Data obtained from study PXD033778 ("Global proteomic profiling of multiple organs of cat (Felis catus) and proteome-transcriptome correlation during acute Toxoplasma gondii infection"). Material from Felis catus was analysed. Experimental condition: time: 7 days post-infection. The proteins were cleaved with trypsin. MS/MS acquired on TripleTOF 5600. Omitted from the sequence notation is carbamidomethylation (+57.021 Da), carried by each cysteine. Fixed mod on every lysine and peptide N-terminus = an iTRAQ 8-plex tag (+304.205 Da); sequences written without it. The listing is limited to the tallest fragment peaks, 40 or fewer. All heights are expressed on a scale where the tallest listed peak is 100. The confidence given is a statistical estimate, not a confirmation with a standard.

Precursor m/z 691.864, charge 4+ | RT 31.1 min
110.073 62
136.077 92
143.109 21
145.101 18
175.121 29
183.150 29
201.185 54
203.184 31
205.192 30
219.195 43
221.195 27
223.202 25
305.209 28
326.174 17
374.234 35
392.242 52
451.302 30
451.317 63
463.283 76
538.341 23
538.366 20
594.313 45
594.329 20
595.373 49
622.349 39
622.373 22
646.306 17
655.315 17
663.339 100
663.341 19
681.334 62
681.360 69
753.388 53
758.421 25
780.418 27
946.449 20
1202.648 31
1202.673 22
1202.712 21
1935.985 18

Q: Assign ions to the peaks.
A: immonium Y at 136.077, b2 at 463.283, b4 at 681.360, y1 at 451.317, immonium H at 110.073, b1 at 392.242, y3 at 595.373, cleaved tag at 305.209, b5 at 780.418, y4 at 758.421, y2 at 538.341, y8 at 1202.673, b3 at 594.329, b4-H2O at 663.341, b15 at 1935.985

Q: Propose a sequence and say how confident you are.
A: SAMSVQSSLVMHPIYAYGSK, 0.99

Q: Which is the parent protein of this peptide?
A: Glutaryl-CoA dehydrogenase, mitochondrial (GCDH, A0ABI8ARR6), residues 139 to 158.

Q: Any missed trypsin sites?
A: No missed sites.